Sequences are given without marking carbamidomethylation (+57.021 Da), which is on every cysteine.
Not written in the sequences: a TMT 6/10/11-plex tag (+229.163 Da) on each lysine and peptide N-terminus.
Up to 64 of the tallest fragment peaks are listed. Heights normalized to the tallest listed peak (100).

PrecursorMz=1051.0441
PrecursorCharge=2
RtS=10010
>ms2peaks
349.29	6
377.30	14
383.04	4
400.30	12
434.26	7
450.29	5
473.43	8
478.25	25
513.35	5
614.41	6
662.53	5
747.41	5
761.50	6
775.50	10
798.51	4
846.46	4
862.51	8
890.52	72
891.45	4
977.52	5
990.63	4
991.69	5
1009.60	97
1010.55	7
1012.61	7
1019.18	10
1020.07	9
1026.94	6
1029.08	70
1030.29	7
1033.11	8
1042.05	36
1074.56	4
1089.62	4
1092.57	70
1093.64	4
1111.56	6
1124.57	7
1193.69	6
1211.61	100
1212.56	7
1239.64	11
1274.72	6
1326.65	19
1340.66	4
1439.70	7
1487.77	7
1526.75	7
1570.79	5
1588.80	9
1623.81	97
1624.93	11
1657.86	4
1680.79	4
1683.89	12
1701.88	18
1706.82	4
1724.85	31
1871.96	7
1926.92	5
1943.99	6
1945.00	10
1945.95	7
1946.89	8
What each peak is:
1211.61,y(11)
1623.81,y(15)
1009.60,y(9)
890.52,b(6)
1092.57,b(8)
1042.05,prec-H2O^2+
1724.85,y(16)
478.25,b(2)
1326.65,y(12)
1701.88,b(13)
377.30,b(1)
1683.89,b(13)-H2O
400.30,y(4)
1624.93,y(15) M+1
1239.64,b(9)
775.50,b(5)
1588.80,b(12)
1439.70,y(13)
1212.56,y(11) M+1
1526.75,y(14)
1487.77,b(11)
1124.57,y(10)
1010.55,y(9) M+1
761.50,y(7)
349.29,a(1)
1193.69,y(11)-H2O
614.41,y(6)
513.35,y(5)
450.29,a(2)
977.52,b(7)
747.41,a(5)
991.69,y(9)-H2O
662.53,b(4)
1570.79,b(12)-H2O
1926.92,b(16)
1093.64,b(8) M+1
1340.66,b(10)
891.45,b(6) M+1
1074.56,b(8)-H2O
1706.82,y(16)-H2O
Suggested sequence: FTPSLDSDFTFTLPAGR (confident)
PTMs: only the fixed ones
Formula: C94[13C]4H146N21[15N]O29
Theoretical neutral mass: 2100.0731 Da
Explained intensity: 78%
Bonds covered: 14 of 16
Taxon: Mus musculus
Neutral mass: 2100.074 Da
Specificity: one end was not made by the enzyme
Order not shown by the fragments: P14-G16

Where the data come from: Taxon: Mus musculus. Conditions of this sample: strain: NIH3T3; material: cell lysate; extract: biotinylated 20(S)-hydroxycholesterol probe pulldown; method: TMT6plex labelling, real-time search. The peptides come from proteins digested with trypsin. The technique used to fragment the peptides was CID. Fragment masses are of low resolution, good to about 0.5 m/z.